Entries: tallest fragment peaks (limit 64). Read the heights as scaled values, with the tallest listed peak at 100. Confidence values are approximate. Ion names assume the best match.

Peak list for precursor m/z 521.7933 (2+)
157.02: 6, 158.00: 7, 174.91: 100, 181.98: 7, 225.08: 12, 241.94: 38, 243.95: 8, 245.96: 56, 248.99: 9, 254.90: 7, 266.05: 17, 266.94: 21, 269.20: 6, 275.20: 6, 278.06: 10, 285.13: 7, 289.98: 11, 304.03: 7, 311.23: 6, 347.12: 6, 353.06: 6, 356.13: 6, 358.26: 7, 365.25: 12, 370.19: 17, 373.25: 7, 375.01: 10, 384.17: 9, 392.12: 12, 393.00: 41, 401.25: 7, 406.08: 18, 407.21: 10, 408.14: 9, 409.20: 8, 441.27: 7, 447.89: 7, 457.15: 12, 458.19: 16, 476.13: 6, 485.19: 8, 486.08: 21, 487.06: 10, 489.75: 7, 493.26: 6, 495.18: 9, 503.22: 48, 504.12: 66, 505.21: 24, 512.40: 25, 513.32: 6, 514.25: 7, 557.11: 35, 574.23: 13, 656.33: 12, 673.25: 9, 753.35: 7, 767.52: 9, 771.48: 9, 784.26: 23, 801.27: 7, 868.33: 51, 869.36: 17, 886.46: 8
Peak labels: 174.91 y1; 289.98 y2; 503.22 y4; 574.23 y5; 673.25 y6; 801.27 y7; 401.25 y7 2+; 241.94 b2; 370.19 b3; 753.35 b7; 868.33 b8; 157.02 y1-H2O; 158.00 y1-NH3; 485.19 y4-H2O; 486.08 y4-NH3; 656.33 y6-NH3; 784.26 y7-NH3; 225.08 b2-NH3; 353.06 b3-NH3; 441.27 a4; 869.36 b8 M+1
Possible identities:
1. LQQVAGRDR (0.99)
Modified residues: none
Elemental formula: C42H75N17O14
Theoretical neutral mass: 1041.5679 Da
Precursor error: +3.9 ppm
Share of listed intensity explained: 42%
Bond coverage: 6 of 8
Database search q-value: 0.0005
Protein: Chromosome partition protein MukB (mukB, Q8XDG0)
Location: 106-114
Measured neutral mass: 1041.572 Da

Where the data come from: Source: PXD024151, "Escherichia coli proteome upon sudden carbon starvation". Sample origin: Escherichia coli. The enzyme used for digestion was trypsin. The measurements used LTQ Orbitrap Elite as the mass spectrometer and CID for fragmentation. Fragment tolerance: 0.5 m/z.